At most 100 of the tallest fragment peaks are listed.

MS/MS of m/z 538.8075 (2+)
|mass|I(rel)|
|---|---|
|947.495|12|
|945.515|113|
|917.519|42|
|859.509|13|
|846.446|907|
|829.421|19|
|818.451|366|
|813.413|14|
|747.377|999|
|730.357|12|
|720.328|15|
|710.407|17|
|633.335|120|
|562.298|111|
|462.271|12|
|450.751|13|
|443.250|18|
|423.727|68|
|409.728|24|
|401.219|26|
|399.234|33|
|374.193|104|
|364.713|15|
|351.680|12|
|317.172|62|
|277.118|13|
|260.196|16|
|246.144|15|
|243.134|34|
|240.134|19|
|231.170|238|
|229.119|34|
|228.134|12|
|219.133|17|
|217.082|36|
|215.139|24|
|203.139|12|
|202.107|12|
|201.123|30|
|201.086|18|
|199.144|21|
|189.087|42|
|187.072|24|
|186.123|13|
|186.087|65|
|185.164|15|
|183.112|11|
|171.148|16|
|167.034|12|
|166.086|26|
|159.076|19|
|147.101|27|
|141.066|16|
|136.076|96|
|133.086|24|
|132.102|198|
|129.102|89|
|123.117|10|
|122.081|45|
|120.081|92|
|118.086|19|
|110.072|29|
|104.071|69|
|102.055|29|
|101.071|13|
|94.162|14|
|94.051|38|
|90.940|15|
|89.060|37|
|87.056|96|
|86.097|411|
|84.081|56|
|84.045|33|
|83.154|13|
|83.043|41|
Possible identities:
- RELYANVVL 99%
Mods: none | Calculated mass: 1075.6026 Da | Backbone bonds with an ion: 6 of 8 | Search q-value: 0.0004 | Protein match: E3 ubiquitin-protein ligase UHRF1 (UHRF1, Q96T88) | Residues: 253-261 | Protein's organism: Homo sapiens | Precursor neutral mass: 1075.600 Da
Peak labels: 132.102 y1, 231.170 y2, 399.234 b3, 562.298 b4, 633.335 b5, 317.172 b5++, 747.377 b6, 374.193 b6++, 846.446 b7, 423.727 b7++, 945.515 b8, 730.357 b6-NH3, 829.421 b7-NH3, 818.451 a7, 917.519 a8, 171.148 int(VV-CO), 186.087 int(AN), 199.144 int(VV), 215.139 int(EL-CO), 243.134 int(EL), 84.045 Imm-E-H2O, 86.097 Imm-L/I, 87.056 Imm-N, 102.055 Imm-E, 136.076 Imm-Y

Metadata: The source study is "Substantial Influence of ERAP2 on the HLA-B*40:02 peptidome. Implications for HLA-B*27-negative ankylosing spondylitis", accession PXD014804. The sample originates from Homo sapiens. The spectra come from peptides that were not subjected to protease digestion. Instrument: Q Exactive; fragmentation: HCD.